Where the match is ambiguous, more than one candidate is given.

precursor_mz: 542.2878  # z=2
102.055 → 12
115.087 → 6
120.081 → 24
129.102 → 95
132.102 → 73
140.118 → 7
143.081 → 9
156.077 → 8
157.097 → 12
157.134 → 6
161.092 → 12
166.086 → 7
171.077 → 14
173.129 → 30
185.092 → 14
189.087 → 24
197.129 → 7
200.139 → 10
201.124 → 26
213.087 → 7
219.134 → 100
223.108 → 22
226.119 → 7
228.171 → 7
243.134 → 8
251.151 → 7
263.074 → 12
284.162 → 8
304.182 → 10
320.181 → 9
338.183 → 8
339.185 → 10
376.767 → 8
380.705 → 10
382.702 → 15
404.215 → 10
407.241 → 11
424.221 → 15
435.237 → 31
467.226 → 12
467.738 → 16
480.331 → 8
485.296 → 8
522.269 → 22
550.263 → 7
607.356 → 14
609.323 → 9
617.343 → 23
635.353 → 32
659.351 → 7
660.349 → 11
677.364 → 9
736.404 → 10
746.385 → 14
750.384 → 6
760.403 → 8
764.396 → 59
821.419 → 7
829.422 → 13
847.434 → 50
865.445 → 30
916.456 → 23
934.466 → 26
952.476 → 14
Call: SPLHSLETSL
How sure: 60%
Other possibilities: SPIHSLETSL - 40%
Neutral mass: 1082.561 Da
Identified fragments for the leading candidate: 102.055 = imm E; 132.102 = y(1); 157.097 = a(2); 161.092 = int(TS-CO); 171.077 = int(TS-H2O); 185.092 = b(2); 189.087 = int(TS); 201.124 = y(2)-H2O; 219.134 = y(2); 243.134 = int(LE); 251.151 = int(LH); 320.181 = y(3); 338.183 = int(LHS); 382.702 = b(7)²⁺; 407.241 = a(4); 424.221 = b(8)-H2O²⁺; 435.237 = b(4); 467.226 = int(HSLE); 467.738 = b(9)-H2O²⁺; 522.269 = b(5); 607.356 = a(6); 617.343 = b(6)-H2O; 635.353 = b(6); 677.364 = int(PLHSLE); 736.404 = a(7); 746.385 = b(7)-H2O; 764.396 = b(7); 847.434 = b(8)-H2O; 865.445 = b(8); 934.466 = b(9)-H2O; 952.476 = b(9)

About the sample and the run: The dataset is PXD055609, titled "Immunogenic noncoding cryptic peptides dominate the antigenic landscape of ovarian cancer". The sample is from Homo sapiens. Experimental condition: clinical group: metastatic ovarian cancer; extract: HLA class I immunopeptidome. The samples were not digested with a protease. Fragment spectra were generated by HCD and measured on Orbitrap Eclipse.